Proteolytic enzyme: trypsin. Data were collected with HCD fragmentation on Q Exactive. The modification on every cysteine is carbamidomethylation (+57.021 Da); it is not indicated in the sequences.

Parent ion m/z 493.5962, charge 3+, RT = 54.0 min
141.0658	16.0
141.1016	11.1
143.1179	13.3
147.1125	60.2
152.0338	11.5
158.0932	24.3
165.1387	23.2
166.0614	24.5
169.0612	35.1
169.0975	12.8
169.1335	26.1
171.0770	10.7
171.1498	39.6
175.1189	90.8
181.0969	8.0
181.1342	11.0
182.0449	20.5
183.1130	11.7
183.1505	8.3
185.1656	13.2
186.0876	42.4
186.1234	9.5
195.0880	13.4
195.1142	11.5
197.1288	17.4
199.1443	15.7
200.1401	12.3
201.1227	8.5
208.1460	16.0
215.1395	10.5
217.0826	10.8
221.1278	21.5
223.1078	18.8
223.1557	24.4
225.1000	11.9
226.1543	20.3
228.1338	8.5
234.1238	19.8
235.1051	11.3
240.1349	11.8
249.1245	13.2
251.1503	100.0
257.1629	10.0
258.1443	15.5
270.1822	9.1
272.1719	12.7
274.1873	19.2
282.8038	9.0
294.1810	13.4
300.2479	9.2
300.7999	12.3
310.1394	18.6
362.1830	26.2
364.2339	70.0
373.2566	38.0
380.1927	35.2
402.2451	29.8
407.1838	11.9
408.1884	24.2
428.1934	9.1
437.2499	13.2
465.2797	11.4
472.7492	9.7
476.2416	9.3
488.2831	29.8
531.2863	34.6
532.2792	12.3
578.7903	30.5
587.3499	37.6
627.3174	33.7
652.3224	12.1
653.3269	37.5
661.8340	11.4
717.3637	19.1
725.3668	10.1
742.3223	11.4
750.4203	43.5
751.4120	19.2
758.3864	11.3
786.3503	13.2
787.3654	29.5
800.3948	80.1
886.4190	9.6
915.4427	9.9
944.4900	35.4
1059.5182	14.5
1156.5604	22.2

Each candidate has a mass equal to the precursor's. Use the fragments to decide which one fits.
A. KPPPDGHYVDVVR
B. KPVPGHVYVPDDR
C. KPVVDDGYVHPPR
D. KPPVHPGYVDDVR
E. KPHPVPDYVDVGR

The peptide is KPPPDGHYVDVVR (A). Matching b and y ions: 14 for A, 3 for B, 4 for C, 8 for D and 3 for E.

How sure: near certain
Ion assignments:
  158.0932 y1-NH3
  175.1189 y1
  208.1460 b2-H2O
  226.1543 b2
  257.1629 y2-NH3
  274.1873 y2
  294.1810 y5^2+
  310.1394 int. PPD
  373.2566 y3
  402.2451 b4-H2O
  472.7492 y8^2+
  488.2831 y4
  578.7903 y10^2+
  587.3499 y5
  627.3174 y11^2+
  750.4203 y6
  944.4900 y8
  1059.5182 y9
  1156.5604 y10